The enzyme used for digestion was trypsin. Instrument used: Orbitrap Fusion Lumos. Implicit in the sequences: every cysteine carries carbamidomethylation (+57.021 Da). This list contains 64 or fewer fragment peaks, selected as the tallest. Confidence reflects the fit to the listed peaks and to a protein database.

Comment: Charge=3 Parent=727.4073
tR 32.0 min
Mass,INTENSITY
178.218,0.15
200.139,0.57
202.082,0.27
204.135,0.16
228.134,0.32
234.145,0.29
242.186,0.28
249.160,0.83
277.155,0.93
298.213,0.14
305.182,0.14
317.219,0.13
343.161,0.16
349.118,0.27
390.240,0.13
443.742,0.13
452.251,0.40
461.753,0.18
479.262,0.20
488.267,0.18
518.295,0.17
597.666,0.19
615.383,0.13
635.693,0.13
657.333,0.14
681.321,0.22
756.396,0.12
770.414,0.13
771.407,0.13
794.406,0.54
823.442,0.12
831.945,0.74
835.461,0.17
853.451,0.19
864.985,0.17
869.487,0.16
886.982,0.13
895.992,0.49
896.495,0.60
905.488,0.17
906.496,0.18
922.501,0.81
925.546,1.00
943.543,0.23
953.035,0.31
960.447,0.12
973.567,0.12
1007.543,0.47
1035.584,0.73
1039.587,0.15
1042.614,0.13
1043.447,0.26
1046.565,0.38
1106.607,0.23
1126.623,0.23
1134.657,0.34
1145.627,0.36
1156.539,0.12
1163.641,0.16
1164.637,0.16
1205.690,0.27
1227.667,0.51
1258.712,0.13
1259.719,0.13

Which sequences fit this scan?
LYIKGGQGSAAVIKLNDFASK
Confidence: confident, 99%

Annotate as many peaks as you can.
ion	m/z
y2	234.145
int. IK	242.186
a2	249.160
b2	277.155
y3	305.182
int. LND	343.161
b3	390.240
b9-H2O²⁺	443.742
y4	452.251
y8²⁺	461.753
b10-H2O²⁺	479.262
b10²⁺	488.267
y9²⁺	518.295
y18³⁺	597.666
y6	681.321
y7	794.406
y17²⁺	831.945
b17²⁺	864.985
y18-H2O²⁺	886.982
y18²⁺	895.992
y18²⁺ 13C	896.495
y8	922.501
y9	1035.584
b11	1046.565
y10	1134.657
b12	1145.627
y11	1205.690
b13	1258.712
b13 13C	1259.719
Likely co-fragmented peptide: NITSNPNVNLALGK [z=2] - y2 204.135, b2 228.134, y3 317.219, y6 615.383, y9 925.546, y10 1039.587, y11 1126.623, y12 1227.667